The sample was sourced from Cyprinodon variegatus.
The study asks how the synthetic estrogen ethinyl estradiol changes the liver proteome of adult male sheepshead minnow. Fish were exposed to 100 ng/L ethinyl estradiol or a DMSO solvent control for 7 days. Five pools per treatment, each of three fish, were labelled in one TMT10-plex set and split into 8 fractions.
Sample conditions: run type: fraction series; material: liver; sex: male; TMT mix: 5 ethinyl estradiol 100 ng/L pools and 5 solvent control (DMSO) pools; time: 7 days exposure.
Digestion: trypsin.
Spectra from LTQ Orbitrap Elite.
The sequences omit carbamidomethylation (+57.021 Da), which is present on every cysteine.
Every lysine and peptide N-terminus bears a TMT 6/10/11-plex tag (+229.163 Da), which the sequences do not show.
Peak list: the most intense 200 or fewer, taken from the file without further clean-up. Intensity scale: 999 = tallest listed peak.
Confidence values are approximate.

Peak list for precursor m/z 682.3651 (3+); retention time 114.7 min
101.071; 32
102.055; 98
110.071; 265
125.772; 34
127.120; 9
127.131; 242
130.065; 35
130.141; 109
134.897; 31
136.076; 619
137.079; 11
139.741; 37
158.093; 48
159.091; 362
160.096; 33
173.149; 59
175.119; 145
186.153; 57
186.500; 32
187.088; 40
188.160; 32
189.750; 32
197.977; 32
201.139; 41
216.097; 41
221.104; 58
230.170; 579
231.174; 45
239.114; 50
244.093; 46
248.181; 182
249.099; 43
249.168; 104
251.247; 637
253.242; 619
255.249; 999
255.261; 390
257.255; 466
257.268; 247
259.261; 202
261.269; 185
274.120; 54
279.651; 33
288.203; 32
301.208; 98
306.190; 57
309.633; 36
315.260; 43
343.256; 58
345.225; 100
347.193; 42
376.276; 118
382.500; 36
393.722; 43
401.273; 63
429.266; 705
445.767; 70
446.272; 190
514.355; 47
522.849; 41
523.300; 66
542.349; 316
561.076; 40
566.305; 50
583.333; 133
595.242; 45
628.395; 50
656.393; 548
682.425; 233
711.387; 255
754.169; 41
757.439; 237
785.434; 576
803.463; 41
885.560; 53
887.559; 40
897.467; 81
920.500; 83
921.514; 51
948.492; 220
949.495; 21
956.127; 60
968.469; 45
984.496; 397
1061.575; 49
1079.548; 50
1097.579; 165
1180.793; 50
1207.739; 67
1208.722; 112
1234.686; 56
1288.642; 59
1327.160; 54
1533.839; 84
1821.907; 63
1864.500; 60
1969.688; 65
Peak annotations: 101.071 is immonium Q | 102.055 is immonium E | 110.071 is immonium H | 127.120 is tag reporter | 127.131 is tag reporter | 130.141 is tag reporter | 136.076 is immonium Y | 137.079 is immonium Y M+1 | 158.093 is y1-NH3 | 159.091 is immonium W | 160.096 is immonium W M+1 | 175.119 is y1 | 216.097 is internal NE-CO | 221.104 is internal HT-H2O | 230.170 is tag ion | 231.174 is tag ion M+1 | 239.114 is internal HT | 244.093 is internal NE | 274.120 is internal SW | 288.203 is y2 | 301.208 is b1 | 345.225 is y3 | 347.193 is y6-H2O^2+ | 401.273 is a2 | 429.266 is b2 | 446.272 is y4 | 514.355 is a3 | 542.349 is b3 | 566.305 is y5-NH3 | 583.333 is y5 | 628.395 is a4 | 656.393 is b4 | 711.387 is y6 | 757.439 is a5 | 785.434 is b5 | 897.467 is y7 | 920.500 is a6 | 948.492 is b6 | 949.495 is b6 M+1 | 984.496 is y8 | 1061.575 is b7 | 1097.579 is y9
Putative peptide: AQINEYLSWQHTGIR
Reliability: 99%
Calculated mass: 2044.0693 Da
Precursor mass error: +2.0 ppm
Intensity explained: 53%
Cleavages seen: 14 of 14
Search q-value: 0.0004
Precursor neutral mass: 2044.073 Da